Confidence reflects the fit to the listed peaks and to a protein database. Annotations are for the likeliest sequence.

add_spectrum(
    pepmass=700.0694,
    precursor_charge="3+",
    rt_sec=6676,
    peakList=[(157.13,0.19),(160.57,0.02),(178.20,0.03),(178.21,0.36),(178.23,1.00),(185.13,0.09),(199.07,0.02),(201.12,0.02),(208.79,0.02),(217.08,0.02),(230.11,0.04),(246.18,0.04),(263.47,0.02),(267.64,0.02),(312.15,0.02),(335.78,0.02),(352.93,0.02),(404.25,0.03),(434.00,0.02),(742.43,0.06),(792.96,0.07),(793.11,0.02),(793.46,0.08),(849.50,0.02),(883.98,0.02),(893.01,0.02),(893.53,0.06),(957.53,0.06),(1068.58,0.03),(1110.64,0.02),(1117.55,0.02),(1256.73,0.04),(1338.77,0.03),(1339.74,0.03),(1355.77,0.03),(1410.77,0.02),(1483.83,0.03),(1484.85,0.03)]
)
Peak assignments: {"a2": 157.13, "b2": 185.13, "internal-TGA": 230.11, "y2": 246.18, "y4": 404.25, "y14^2": 742.43, "y15^2": 792.96, "y15^2 M+1": 793.46, "y16^2": 849.50, "y17^2": 893.01, "y18^2": 957.53, "y11": 1256.73, "y12-NH3": 1338.77}
Candidate: ALESLTGAVFQ(deam)RPPLISAVK (medium)
Observed mass: 2097.186 Da

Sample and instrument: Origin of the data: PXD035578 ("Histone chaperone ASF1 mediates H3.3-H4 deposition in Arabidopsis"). The biological material was derived from Arabidopsis thaliana. Co-immunoprecipitation of epitope-tagged ASF1 from young inflorescences; urea digestion with Lys-C and trypsin; C18 desalting; 140 min nano-LC gradient on an in-house ReproSil C18 column; Orbitrap Fusion/Lumos MS/MS. Proteins were digested with trypsin. Precursors were fragmented using HCD.